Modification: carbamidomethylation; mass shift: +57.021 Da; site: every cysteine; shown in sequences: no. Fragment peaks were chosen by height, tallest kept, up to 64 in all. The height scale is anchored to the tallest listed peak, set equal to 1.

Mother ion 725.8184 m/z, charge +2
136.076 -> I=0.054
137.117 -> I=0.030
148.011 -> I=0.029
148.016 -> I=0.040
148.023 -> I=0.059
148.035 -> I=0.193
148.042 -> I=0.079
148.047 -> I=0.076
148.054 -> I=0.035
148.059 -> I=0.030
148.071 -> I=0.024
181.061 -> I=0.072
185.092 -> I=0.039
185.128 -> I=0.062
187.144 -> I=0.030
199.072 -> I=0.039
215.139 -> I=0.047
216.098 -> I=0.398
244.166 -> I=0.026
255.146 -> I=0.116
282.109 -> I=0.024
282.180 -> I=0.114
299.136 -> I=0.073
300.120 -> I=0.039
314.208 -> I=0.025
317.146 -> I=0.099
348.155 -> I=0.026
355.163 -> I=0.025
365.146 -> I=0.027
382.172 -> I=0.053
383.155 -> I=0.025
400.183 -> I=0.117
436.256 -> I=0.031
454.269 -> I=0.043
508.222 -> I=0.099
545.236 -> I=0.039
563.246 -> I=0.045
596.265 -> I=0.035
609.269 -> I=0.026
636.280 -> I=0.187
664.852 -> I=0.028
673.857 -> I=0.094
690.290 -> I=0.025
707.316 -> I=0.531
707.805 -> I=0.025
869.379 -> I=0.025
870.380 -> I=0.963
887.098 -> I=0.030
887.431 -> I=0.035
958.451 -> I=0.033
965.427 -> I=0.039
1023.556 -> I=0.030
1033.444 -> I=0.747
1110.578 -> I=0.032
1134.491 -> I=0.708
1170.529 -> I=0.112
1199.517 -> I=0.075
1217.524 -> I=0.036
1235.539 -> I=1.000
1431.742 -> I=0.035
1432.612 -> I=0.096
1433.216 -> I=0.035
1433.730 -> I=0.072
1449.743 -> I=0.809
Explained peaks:
mz,ion
136.076,Y immonium
185.128,y1
199.072,b2-NH3
216.098,b2
299.136,b3-H2O
300.120,b3-NH3
317.146,b3
400.183,b4-H2O
508.222,y3
563.246,b5-H2O
609.269,y9-H2O²⁺
636.280,y4
690.290,y5-NH3
707.316,y5
870.380,y6
1033.444,y7
1134.491,y8
1217.524,y9-H2O
1235.539,y9
Candidates:
#1 SQTTYYAQCYR[Label:13C(6)15N(4)] | secure, 99%
Modifications: a heavy SILAC label on R11
Intensity explained: 64%
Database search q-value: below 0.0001
Organism: Homo sapiens
Precursor neutral mass: 1449.622 Da
Order taken from the database: S1-Q2, C9-Y10

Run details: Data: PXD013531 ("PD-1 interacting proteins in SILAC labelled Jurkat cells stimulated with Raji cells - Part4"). The biological material was derived from Homo sapiens. Sample conditions: strain: Jurkat T cells with heavy-labelled Raji B cells; material: PD-1-OST affinity-purified complexes from cell lysate; extract: Strep-Tactin affinity purification. The protease used was trypsin. Measurements were performed with Orbitrap Fusion Lumos as the instrument. Processing: isotope clusters collapsed and converted to charge 1; other peaks left as measured.